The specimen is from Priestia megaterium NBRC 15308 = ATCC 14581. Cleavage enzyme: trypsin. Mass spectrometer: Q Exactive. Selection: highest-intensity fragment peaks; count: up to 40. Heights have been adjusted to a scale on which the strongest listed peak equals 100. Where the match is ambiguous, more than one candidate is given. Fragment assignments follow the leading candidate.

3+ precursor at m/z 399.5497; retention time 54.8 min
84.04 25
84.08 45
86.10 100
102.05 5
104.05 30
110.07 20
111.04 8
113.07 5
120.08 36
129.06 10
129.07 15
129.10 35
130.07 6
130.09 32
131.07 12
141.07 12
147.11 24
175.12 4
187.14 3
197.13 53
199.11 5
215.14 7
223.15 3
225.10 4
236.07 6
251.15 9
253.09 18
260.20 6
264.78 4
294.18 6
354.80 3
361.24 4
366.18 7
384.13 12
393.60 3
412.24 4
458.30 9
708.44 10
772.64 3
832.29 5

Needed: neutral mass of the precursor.
Using (m/z − 1.00728) × 3, the mass is 1195.627 Da.

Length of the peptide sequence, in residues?
Its length is 10 residues.

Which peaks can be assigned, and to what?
{"immonium E-18": 84.04, "immonium K-17": 84.08, "immonium L/I": 86.10, "a1": 102.05, "immonium M": 104.05, "immonium H": 110.07, "y1-18": 129.10, "y1-17": 130.09, "y1": 147.11, "int PT": 199.11, "a2": 215.14, "int HL-28": 223.15, "int DH-28": 225.10, "int HL": 251.15, "int DH": 253.09, "y2": 260.20, "y3": 361.24, "int DHL": 366.18, "int MDH": 384.13, "y7(2+)": 412.24, "y4": 458.30, "y6": 708.44}

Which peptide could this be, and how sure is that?
ELMDHLPTIK [99%]

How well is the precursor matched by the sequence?
The calculated m/z comes out at 399.5496, for an error of +0.1 ppm.

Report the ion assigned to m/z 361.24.
The identity of the m/z 361.24 peak is y3: the last 3 residues (TIK), charge 1+.